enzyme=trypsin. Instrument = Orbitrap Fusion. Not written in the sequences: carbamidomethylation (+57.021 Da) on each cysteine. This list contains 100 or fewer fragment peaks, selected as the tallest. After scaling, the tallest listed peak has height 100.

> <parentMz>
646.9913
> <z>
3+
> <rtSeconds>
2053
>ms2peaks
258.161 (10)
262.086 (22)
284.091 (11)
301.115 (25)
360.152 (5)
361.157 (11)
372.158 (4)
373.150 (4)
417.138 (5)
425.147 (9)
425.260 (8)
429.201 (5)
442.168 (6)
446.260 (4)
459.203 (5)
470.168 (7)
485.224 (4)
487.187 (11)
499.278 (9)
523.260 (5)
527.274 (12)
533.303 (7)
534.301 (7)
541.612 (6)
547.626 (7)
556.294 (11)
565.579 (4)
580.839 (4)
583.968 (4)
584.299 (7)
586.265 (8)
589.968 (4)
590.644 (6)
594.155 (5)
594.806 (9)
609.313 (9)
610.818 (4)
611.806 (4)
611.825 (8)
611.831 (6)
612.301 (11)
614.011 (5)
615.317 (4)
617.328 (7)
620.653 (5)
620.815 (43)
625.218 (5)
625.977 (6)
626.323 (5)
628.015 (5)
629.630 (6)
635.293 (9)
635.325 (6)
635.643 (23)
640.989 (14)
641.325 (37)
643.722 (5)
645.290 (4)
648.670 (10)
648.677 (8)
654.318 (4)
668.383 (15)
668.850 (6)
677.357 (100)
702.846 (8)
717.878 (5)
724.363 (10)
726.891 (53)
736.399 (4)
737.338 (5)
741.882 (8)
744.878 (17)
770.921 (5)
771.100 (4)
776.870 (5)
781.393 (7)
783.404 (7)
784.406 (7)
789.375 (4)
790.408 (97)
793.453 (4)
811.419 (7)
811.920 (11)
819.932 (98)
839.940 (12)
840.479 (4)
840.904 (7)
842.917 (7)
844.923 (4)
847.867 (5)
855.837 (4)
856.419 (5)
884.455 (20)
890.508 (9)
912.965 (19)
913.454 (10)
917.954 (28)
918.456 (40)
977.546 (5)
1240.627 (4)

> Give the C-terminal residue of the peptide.
Arginine (R).

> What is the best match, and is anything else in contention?
NGEWVLENLTDKDHIR 0.99

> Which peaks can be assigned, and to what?
425.26: y3
668.38: y5
783.40: y6
884.46: y7
499.28: y8 2+
556.29: y9 2+
1240.63: y10
620.82: y10 2+
677.36: y11 2+
726.89: y12 2+
819.93: y13 2+
589.97: y14 3+
912.97: y15 2+
301.12: b3
487.19: b4
586.27: b5
523.26: y4-NH3
611.81: y10-H2O 2+
612.30: y10-NH3 2+
668.85: y11-NH3 2+
717.88: y12-H2O 2+
811.42: y13-NH3 2+
284.09: b3-NH3
470.17: b4-NH3
640.99: prec-H2O 3+
641.33: prec-NH3 3+
373.15: internal GEW
811.92: y13-NH3 2+ isotope